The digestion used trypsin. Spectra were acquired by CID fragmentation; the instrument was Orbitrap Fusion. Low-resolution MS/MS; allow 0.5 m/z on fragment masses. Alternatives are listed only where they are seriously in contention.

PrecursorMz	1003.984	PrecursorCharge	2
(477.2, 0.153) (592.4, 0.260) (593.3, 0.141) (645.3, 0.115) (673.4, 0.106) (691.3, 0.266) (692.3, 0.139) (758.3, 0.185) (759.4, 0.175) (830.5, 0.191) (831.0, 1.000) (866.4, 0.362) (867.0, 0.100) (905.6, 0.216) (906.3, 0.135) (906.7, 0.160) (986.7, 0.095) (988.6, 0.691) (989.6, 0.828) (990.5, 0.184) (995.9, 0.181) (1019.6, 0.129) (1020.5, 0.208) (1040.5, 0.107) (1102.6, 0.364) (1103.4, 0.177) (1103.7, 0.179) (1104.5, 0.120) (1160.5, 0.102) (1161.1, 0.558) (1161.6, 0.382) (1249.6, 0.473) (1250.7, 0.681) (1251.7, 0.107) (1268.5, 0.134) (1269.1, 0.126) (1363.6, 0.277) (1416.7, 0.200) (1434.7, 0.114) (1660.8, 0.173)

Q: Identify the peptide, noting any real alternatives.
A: FEAPEALFNPSLVDSDQK [high]

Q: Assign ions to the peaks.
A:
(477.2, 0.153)[y4] (592.4, 0.260)[y5] (593.3, 0.141)[n/a] (645.3, 0.115)[b6] (673.4, 0.106)[n/a] (691.3, 0.266)[y6] (692.3, 0.139)[y6 isotope] (758.3, 0.185)[b7] (759.4, 0.175)[n/a] (830.5, 0.191)[y15^2+] (831.0, 1.000)[n/a] (866.4, 0.362)[y16^2+] (867.0, 0.100)[n/a] (905.6, 0.216)[b8] (906.3, 0.135)[n/a] (906.7, 0.160)[n/a] (986.7, 0.095)[n/a] (988.6, 0.691)[y9] (989.6, 0.828)[n/a] (990.5, 0.184)[n/a] (995.9, 0.181)[n/a] (1019.6, 0.129)[b9] (1020.5, 0.208)[n/a] (1040.5, 0.107)[n/a] (1102.6, 0.364)[y10] (1103.4, 0.177)[y10 isotope] (1103.7, 0.179)[n/a] (1104.5, 0.120)[n/a] (1160.5, 0.102)[n/a] (1161.1, 0.558)[n/a] (1161.6, 0.382)[n/a] (1249.6, 0.473)[y11] (1250.7, 0.681)[n/a] (1251.7, 0.107)[n/a] (1268.5, 0.134)[n/a] (1269.1, 0.126)[n/a] (1363.6, 0.277)[n/a] (1416.7, 0.200)[y13-NH3] (1434.7, 0.114)[n/a] (1660.8, 0.173)[n/a]

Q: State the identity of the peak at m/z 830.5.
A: You are looking at y15^2+ at m/z 830.5, which corresponds to the last 15 residues (PEALFNPSLVDSDQK), charge 2+.

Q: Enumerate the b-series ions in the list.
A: b6, b7, b8 and b9.